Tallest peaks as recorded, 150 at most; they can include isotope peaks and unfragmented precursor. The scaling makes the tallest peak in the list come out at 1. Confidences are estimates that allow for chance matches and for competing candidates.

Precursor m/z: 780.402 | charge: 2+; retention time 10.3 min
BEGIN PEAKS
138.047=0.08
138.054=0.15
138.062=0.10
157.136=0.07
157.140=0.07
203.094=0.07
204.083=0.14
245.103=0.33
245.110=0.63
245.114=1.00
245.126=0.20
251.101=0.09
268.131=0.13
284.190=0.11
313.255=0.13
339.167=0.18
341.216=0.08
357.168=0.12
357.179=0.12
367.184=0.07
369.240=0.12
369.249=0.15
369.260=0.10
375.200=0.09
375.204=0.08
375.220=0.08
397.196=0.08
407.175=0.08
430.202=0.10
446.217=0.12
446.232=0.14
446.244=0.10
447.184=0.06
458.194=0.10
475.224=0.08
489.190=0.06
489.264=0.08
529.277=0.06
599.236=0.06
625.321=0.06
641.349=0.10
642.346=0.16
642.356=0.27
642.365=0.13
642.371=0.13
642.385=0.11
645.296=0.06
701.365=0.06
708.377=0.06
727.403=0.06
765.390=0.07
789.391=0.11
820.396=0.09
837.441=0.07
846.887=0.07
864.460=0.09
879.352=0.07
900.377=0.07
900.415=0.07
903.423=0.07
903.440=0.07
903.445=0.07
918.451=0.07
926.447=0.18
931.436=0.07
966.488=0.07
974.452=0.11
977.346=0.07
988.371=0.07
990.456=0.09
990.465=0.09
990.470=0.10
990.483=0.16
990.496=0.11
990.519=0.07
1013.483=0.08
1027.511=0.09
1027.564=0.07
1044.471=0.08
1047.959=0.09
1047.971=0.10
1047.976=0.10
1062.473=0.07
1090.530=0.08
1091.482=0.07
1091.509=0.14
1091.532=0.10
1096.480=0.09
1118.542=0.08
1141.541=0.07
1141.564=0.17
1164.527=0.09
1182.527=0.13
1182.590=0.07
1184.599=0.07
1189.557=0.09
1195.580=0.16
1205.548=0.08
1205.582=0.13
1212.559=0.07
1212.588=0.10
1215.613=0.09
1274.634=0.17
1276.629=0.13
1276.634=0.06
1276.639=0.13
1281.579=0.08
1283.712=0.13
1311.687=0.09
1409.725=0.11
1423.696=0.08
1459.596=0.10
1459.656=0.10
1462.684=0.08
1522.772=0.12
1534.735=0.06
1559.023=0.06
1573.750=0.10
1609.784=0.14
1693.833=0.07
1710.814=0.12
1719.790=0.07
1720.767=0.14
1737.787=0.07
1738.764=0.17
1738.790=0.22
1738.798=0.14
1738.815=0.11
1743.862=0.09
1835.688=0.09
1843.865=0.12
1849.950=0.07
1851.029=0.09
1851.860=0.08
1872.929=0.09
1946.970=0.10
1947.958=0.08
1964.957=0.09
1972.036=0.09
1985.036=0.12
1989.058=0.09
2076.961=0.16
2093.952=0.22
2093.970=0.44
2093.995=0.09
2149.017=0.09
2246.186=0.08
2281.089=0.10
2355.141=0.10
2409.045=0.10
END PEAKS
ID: ALVANTSNM(+15.99)PVAARE
Estimated confidence: fairly confident
PTMs: oxidation on M9 | Calculated monoisotopic mass: 1558.7773 Da | Share of listed intensity explained: 12% | Backbone bonds with an ion: 9 of 14 | Measured neutral mass: 1558.789 Da | Order not shown by the fragments: A1-V3, P10-V11, A13-E15
Fragment assignments:
375.200 → y3
446.232 → y4
642.356 → y6
789.391 → y7
903.440 → y8
990.465 → y9
1091.509 → y10
1205.582 → y11
1276.629 → y12
284.190 → b3
918.451 → b9
357.179 → y3-H2O
625.321 → y6-NH3
1027.511 → y10-CH4SO
1141.564 → y11-CH4SO
1212.588 → y12-CH4SO
900.415 → b9-H2O
157.136 → a2

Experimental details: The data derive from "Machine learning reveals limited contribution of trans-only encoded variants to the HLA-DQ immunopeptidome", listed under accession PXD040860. Biological source: Homo sapiens. The peptides went into the measurement without being digested by a protease. These spectra were measured on TripleTOF 5600.